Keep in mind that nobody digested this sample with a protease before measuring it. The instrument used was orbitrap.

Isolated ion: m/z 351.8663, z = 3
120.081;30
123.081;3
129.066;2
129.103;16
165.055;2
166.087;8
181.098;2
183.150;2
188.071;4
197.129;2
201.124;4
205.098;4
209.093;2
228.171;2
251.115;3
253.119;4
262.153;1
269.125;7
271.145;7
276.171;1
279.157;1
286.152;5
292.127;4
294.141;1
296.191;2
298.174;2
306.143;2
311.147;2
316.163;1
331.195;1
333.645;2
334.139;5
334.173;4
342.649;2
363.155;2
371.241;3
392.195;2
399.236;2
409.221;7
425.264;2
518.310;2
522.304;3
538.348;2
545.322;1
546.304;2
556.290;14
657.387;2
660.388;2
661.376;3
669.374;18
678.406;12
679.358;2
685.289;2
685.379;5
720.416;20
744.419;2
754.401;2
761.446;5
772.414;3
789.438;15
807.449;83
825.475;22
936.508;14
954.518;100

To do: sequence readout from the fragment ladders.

With a charge of 3+, the precursor at m/z 351.8663 amounts to 1052.577 Da as a neutral molecule.

The y ladder begins at 19.018 (water plus a proton) and is read from the C-terminus:
y1 166.087: +147.069 = F
y2 253.119: +87.032 = S
y3 409.221: +156.102 = R
y4 556.290: +147.069 = F
y5 669.374: +113.084 = L/I
y6 825.475: +156.101 = R
y7 954.518: +129.043 = E
The gap from the last y ion to the whole peptide (MH+) is 99.07, which corresponds to V

Spectrum assigned to VERIFRSF (calc. 1052.577 Da). Note that the steps do not separate L from I.

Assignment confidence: 99%
Peak annotations:
* 120.081 = imm. F
* 166.087 = y1
* 201.124 = a2
* 253.119 = y2
* 286.152 = internal ER
* 392.195 = y3-NH3
* 399.236 = internal ERI
* 409.221 = y3
* 546.304 = internal ERIF
* 556.290 = y4
* 669.374 = y5
* 825.475 = y6
* 936.508 = y7-H2O
* 954.518 = y7